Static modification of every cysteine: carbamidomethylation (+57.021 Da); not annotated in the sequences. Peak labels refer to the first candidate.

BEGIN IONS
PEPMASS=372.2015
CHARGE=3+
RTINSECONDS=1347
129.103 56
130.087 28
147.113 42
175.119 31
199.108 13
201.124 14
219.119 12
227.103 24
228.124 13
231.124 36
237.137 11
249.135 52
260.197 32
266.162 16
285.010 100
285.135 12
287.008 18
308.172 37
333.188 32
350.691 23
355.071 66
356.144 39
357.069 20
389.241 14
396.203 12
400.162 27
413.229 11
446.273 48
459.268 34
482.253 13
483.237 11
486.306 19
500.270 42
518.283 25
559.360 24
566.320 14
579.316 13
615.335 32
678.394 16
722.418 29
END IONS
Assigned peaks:
y1-H2O	129.103
y1-NH3	130.087
y1	147.113
b2-NH3	249.135
y2	260.197
b2	266.162
y5^2	308.172
int PEE	356.144
y3	389.241
b3-NH3	396.203
b3	413.229
b4-H2O	482.253
b4-NH3	483.237
y4-H2O	500.270
y4	518.283
y5	615.335
Best match: KHFSPEELK
Posterior probability: 0.99
Competing matches: none in contention
Modified residues: none
Chemical formula: C51H79N13O15
Intensity explained: 42%
Specificity: one end was not made by the enzyme

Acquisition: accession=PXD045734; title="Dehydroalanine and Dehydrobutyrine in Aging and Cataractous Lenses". In terms of species, the sample is from Homo sapiens. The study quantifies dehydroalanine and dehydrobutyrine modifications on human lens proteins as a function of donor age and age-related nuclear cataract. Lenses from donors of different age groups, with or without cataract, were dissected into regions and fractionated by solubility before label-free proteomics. Sample details: material: lens fiber cells; extract: urea-soluble fraction. Proteolysis was carried out with trypsin. Spectra were acquired by HCD fragmentation; the instrument was Q Exactive.